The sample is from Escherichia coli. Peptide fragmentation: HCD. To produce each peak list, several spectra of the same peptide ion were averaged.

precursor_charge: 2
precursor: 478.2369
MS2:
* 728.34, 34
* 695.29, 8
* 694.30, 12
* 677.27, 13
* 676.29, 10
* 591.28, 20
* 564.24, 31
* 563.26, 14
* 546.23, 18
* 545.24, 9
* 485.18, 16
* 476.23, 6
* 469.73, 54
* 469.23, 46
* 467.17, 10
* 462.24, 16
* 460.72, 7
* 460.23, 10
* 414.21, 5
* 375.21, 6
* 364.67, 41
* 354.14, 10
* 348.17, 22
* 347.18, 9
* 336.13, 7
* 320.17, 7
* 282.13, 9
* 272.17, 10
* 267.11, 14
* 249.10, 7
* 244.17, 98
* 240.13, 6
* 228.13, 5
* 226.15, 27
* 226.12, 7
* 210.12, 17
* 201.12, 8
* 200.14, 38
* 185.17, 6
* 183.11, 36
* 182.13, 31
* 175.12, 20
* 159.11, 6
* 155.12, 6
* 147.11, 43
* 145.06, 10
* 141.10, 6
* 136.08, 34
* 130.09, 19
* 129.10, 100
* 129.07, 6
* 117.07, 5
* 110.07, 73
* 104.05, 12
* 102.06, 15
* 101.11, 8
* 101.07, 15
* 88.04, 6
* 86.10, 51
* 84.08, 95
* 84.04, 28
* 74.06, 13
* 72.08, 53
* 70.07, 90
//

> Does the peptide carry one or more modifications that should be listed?
No modification to report.

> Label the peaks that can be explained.
147.11 is y1 +K, 244.17 is y2 +P, 375.21 is y3 +M, 462.24 is y4 +S, 591.28 is y5 +E, 728.34 is y6 +H, 364.67 is y6++, 414.21 is y7++ +V, 228.13 is b2 +QV, 129.10 is y1-H2O, 130.09 is y1-NH3, 226.15 is y2-H2O, 210.12 is b2-H2O, 347.18 is b3-H2O, 348.17 is b3-NH3, 476.23 is b4-H2O, 563.26 is b5-H2O, 564.24 is b5-NH3, 282.13 is b5-H2O++, 694.30 is b6-H2O, 695.29 is b6-NH3, 101.07 is a1, 200.14 is a2, 469.23 is parent-H2O++, 469.73 is parent-NH3++, 249.10 is internal HE-H2O, 267.11 is internal HE, 336.13 is internal HES-H2O, 354.14 is internal HES, 485.18 is internal HESM, 70.07 is imm(P), 72.08 is imm(V), 84.04 is imm(E-H2O), 84.08 is imm(K-NH3), 101.11 is imm(K), 102.06 is imm(E), 104.05 is imm(M), 110.07 is imm(H)

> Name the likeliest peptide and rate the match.
- QVHESMPK, probability 0.99

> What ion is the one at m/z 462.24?
m/z 462.24 is y4: the last 4 residues (SMPK), charge 1+.

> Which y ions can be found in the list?
y1, y2, y3, y4, y5, y6 and y7.

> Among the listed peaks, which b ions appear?
b2.